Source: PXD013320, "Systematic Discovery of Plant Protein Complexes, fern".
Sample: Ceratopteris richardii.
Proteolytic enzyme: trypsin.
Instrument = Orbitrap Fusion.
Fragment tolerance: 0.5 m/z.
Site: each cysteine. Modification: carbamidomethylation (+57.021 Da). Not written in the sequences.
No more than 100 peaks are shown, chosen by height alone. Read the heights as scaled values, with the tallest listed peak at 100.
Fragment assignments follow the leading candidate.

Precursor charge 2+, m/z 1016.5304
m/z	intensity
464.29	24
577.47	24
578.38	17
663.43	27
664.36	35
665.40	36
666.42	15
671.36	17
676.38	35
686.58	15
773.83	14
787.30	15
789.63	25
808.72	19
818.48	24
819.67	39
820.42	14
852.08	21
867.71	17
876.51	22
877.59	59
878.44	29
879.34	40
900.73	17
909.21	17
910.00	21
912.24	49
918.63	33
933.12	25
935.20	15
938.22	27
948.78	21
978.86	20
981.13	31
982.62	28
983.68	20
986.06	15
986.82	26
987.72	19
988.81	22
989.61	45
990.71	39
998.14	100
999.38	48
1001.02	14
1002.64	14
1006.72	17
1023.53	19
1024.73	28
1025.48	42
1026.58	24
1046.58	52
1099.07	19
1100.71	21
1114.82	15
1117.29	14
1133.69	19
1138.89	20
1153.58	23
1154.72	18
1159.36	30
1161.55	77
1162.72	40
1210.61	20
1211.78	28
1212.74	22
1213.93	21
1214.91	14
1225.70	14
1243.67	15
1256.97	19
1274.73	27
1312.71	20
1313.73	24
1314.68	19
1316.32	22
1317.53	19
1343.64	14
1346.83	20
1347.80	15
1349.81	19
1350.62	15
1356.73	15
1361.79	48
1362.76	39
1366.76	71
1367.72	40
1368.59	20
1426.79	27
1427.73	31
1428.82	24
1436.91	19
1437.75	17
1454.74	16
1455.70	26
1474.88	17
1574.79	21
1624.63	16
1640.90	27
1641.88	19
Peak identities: 464.29 (y4), 577.47 (y5), 671.36 (b6), 676.38 (y6), 789.63 (y7), 918.63 (y8), 989.61 (y9), 1025.48 (b10-H2O), 1026.58 (b10-H2O M+1), 1046.58 (y10), 1161.55 (y11), 1162.72 (y11 M+1), 1243.67 (b12), 1274.73 (y12), 1356.73 (b13), 1361.79 (y13), 1362.76 (y13 M+1), 1455.70 (b14), 1474.88 (y14)
Proposed peptide: IEGEELSLDGAEIVITSTR
Reliability: confident
Could also be: none
Monoisotopic mass: 2031.0372 Da
Precursor mass error: +4.5 ppm